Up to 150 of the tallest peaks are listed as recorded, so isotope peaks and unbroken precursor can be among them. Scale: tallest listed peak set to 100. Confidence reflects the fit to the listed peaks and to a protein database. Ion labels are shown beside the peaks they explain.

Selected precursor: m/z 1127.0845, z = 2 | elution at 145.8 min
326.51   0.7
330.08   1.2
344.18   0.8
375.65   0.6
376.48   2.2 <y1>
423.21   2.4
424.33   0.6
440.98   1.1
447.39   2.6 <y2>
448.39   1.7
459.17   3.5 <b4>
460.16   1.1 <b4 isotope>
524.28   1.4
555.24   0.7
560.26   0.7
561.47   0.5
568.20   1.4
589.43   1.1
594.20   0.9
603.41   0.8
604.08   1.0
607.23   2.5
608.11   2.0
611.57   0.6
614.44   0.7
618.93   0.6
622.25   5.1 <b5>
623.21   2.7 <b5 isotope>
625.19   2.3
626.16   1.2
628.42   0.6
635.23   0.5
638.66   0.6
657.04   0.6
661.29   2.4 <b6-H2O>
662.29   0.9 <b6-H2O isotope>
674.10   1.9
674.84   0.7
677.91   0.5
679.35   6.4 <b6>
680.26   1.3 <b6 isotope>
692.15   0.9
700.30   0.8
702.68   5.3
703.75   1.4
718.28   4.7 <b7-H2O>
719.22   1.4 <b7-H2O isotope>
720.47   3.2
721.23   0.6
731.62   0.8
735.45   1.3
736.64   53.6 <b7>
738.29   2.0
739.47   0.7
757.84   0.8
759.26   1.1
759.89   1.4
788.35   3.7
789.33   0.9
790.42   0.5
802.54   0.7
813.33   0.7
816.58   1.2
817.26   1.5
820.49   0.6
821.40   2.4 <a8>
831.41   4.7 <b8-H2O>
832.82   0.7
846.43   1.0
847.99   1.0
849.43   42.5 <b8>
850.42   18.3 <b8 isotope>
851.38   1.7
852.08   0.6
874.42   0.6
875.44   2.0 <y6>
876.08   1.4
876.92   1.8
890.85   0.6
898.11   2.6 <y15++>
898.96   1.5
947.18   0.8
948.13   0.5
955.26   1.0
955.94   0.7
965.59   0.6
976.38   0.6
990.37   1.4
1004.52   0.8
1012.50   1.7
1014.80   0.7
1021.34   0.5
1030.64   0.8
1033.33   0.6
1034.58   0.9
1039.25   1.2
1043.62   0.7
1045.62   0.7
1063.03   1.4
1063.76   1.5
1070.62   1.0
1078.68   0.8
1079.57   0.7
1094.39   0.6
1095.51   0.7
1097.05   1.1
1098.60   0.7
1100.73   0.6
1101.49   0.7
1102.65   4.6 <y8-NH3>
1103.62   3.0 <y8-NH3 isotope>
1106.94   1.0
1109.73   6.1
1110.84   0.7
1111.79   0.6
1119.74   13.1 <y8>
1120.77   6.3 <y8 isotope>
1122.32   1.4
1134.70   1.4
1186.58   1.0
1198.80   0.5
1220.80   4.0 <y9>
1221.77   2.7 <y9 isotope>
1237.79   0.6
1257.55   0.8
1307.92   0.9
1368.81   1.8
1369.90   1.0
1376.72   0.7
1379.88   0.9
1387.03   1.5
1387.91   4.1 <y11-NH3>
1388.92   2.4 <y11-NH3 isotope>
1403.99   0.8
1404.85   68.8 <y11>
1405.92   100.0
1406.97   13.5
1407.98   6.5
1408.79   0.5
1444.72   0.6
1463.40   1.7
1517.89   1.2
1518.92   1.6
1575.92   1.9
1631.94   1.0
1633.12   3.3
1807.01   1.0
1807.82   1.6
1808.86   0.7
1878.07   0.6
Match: [+42.0106]-STLDYGGLPSTPFSNNIAK[+229.1629] (very high, 99%)
Chemical formula: C98[13C]4H158N23[15N]O33 | Precursor error: +0.7 ppm | Matched intensity: 51% | Protein match: Uncharacterized protein (PAPYR_10955, A0ABQ8U8N3) | Position in protein: 2-20 | Species: Paratrimastix pyriformis | Measured neutral mass: 2252.154 Da

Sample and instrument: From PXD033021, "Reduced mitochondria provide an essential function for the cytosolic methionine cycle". Sample from Paratrimastix pyriformis. Protease: trypsin. MS instrument: Orbitrap Fusion | fragmentation: CID. Fragment tolerance: 0.5 m/z.